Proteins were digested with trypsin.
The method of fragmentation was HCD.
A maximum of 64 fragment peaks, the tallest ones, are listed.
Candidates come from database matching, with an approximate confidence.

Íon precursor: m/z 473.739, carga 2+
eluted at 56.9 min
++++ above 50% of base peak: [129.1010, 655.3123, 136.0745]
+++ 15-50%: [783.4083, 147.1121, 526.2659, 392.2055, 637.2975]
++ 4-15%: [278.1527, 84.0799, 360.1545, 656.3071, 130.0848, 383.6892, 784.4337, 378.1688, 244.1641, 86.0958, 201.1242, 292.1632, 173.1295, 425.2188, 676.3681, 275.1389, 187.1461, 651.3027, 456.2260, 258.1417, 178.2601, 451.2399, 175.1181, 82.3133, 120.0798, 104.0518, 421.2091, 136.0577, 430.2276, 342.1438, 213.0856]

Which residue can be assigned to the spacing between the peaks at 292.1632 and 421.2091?
Between the peaks lies a gap of 129.0459, matching glutamate (E), for which the residue mass is 129.0426.

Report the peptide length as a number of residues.
Residue count: 7.

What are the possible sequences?
YKETFMK (very high)

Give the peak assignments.
129.1010 [y1-H2O] | 655.3123 [y5] | 136.0745 [immonium Y] | 783.4083 [y6] | 147.1121 [y1] | 526.2659 [y4] | 392.2055 [y6++] | 637.2975 [y5-H2O] | 278.1527 [y2] | 84.0799 [immonium K-NH3] | 130.0848 [y1-NH3] | 383.6892 [y6-NH3++] | 292.1632 [b2] | 425.2188 [y3] | 275.1389 [b2-NH3] | 651.3027 [b5-H2O] | 258.1417 [internal KE] | 120.0798 [immonium F] | 104.0518 [immonium M] | 421.2091 [b3]